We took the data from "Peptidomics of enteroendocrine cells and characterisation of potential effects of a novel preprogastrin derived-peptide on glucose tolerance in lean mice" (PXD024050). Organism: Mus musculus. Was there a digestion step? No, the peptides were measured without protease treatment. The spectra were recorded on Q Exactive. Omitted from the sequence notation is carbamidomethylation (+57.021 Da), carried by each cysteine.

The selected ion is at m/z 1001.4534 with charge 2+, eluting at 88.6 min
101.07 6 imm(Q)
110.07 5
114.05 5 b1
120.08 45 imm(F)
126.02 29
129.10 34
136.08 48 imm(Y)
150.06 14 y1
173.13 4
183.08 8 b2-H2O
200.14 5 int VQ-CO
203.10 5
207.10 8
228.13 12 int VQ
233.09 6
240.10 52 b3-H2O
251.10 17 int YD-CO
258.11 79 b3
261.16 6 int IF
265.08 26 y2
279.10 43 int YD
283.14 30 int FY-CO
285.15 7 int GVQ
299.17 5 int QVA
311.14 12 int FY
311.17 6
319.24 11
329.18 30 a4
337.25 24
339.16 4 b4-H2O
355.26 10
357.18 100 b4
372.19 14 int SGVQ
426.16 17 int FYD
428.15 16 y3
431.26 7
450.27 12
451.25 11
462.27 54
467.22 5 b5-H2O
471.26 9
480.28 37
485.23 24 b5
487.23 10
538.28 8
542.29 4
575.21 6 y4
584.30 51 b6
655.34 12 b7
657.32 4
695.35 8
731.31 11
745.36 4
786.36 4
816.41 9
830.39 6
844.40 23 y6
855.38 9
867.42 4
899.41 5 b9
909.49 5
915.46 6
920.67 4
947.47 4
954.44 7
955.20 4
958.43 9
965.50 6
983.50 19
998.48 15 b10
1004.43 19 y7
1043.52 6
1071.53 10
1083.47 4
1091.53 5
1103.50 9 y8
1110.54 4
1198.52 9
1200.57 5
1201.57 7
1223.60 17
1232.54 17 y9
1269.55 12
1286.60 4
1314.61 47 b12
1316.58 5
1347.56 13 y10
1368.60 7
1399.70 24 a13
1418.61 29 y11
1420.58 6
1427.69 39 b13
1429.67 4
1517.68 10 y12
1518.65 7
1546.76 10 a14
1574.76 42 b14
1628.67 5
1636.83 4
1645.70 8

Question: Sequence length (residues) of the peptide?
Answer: A total of 17 residues.

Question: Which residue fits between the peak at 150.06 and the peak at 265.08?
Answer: Gap of 115.02 observed, consistent with residue mass 115.03 for aspartate (D).

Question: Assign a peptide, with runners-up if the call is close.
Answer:
1. (ac)-ASGVQVADEVCRIFYDM | 99%

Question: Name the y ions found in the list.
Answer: y1, y2, y3, y4, y6, y7, y8, y9, y10, y11 and y12.